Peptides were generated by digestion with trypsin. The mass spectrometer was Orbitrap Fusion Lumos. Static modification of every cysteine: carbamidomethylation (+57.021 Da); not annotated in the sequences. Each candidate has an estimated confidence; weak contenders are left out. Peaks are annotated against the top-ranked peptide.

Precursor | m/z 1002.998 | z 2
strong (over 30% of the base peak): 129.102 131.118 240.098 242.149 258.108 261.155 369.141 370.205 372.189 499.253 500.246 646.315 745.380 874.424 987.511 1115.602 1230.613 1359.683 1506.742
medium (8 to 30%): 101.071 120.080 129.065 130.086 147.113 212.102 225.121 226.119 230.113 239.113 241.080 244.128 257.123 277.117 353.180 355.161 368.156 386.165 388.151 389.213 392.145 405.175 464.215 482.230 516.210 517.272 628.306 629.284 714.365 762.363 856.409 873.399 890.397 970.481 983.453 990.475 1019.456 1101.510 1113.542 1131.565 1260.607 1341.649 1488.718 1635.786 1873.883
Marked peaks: 101.071 (imm Q); 120.080 (imm F); 129.102 (y1-H2O); 130.086 (y1-NH3); 147.113 (y1); 225.121 (b2-NH3); 230.113 (internal QE-CO); 240.098 (internal QE-H2O); 242.149 (b2); 244.128 (y2-NH3); 257.123 (internal QQ); 258.108 (internal QE); 261.155 (y2); 277.117 (internal EF); 353.180 (b3-NH3); 368.156 (internal QQE-H2O); 370.205 (b3); 372.189 (y3-NH3); 386.165 (internal QQE); 389.213 (y3); 392.145 (internal FED); 405.175 (internal QEF); 499.253 (b4); 500.246 (y4-NH3); 517.272 (y4); 628.306 (b5-H2O); 646.315 (b5); 745.380 (y6); 856.409 (y7-H2O); 874.424 (y7); 970.481 (y8-NH3); 987.511 (y8); 1115.602 (y9); 1131.565 (b9); 1260.607 (b10); 1359.683 (b11); 1488.718 (b12); 1506.742 (y12); 1635.786 (y13); 1873.883 (y15-H2O)
Call: LQQEFEDKLEVEQQNK
Estimated confidence: 99%
Could also be: none close
Matched intensity: 76%
Bonds covered: 13 of 15
Neutral mass: 2003.981 Da